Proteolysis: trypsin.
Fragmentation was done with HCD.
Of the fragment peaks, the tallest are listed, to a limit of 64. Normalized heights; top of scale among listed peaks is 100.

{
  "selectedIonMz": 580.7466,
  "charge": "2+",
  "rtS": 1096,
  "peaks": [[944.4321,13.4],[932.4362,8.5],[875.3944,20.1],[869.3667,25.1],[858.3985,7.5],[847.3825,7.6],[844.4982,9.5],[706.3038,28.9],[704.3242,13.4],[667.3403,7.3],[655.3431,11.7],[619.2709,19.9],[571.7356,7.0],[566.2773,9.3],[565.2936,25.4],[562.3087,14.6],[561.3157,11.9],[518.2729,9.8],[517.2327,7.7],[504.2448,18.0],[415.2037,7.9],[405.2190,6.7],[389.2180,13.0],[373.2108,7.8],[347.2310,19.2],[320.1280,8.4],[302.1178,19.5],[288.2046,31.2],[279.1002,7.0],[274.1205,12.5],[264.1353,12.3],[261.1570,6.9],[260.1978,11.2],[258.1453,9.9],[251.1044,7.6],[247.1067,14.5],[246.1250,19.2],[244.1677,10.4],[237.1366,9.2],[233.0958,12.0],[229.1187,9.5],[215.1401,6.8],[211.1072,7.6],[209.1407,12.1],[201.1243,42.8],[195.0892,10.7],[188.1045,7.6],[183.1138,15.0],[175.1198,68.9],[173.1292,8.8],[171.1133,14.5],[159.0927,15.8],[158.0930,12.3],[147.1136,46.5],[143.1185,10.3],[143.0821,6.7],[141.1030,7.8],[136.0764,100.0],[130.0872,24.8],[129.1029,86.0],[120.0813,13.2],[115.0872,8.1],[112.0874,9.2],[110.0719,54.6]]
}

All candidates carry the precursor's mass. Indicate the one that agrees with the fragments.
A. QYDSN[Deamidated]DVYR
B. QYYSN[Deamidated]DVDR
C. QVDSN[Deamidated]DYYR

Chosen: B (QYYSN[Deamidated]DVDR). Matched fragment ions of the b and y series: 2 for A, 6 for B and 1 for C.

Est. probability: 99%
What each peak is:
112.0874  R-NH3 immonium
136.0764  Y immonium
158.0930  y1-NH3
175.1198  y1
264.1353  a2
274.1205  b2-H2O
389.2180  y3
504.2448  y4
619.2709  y5
706.3038  y6
869.3667  y7